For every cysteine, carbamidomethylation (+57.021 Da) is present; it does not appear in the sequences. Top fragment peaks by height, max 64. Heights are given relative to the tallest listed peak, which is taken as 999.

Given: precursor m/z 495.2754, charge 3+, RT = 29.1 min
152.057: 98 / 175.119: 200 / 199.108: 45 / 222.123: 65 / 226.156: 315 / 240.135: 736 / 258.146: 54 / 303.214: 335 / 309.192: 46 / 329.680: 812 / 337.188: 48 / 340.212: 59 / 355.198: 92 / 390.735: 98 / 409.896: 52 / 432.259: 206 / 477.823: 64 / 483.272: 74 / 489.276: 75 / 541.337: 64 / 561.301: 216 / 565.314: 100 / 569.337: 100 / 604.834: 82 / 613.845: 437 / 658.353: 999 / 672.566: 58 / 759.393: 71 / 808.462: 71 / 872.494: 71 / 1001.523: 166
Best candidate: EKPKELTPEEKR
Estimated probability: 0.99
Molecular formula: C64H110N18O22; Monoisotopic mass: 1482.8042 Da; Matched intensity: 87%; Cleavages seen: 10 of 11; Protein: NAD(P) transhydrogenase subunit alpha (pntA, Q5LPM8); Protein positions: 389-400; Order taken from the database: E1-K2
Ions assigned: y_1 (175.12), int. TP (199.11), int. KP (226.16), b_2-H2O (240.14), b_2 (258.15), y_2 (303.21), y_5^2 (329.68), b_3-H2O (337.19), b_3 (355.20), y_3 (432.26), precursor-H2O^3 (489.28), y_4 (561.30), y_9^2 (565.31), y_10-H2O^2 (604.83), y_10^2 (613.85), y_5 (658.35), y_6 (759.39), b_7-H2O (808.46), y_7 (872.49), y_8 (1001.52)

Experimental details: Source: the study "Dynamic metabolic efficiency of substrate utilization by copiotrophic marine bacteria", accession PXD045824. The study's record names Alteromonas macleodii and Ruegeria pomeroyi DSS-3. The proteins underwent trypsin digestion. Spectra from Orbitrap Fusion.